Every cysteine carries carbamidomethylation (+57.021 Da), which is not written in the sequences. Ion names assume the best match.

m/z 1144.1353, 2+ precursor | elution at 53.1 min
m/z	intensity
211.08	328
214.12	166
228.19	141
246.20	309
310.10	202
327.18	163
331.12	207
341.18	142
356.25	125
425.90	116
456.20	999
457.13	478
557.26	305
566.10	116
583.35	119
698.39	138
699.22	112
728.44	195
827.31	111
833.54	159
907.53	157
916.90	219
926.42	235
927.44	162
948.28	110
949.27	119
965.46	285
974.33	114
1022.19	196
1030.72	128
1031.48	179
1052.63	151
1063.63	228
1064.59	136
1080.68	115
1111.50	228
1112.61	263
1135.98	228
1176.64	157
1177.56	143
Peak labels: b2-NH3 211.08, b2 228.19, y2 246.20, b3 341.18, y4 456.20, y5 557.26, b5-NH3 566.10, b5 583.35, b6 698.39, b7 827.31, y7 833.54, b8 926.42, b8 M+1 927.44, y8 948.28, y17²⁺ 1030.72, b9 1063.63, b9 M+1 1064.59, y9 1111.50, b10 1176.64, b10 M+1 1177.56
Putative peptide: KVLELDEVHIYDLYTPLVK [confident]
Modifications: none; Molecular formula: C108H171N23O31; Precursor error: +2.1 ppm; Intensity explained: 54%; Bonds covered: 13 of 18; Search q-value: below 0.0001; Source protein: Oligopeptidase PepF (pepF, O31605); Protein's organism: Bacillus subtilis; Order not shown by the fragments: K1-V2, E4-L5, L13-Y14, P16-L17, V18-K19

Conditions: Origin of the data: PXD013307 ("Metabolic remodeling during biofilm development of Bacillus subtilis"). The sample under study is from Bacillus subtilis subsp. subtilis NCIB 3610 = ATCC 6051 = DSM 10. The sample: strain: NCIB 3610; material: pellicle biofilm cells; time: 28 h. The proteins had been digested by trypsin. The method of fragmentation was HCD. Fragment tolerance: 0.5 m/z.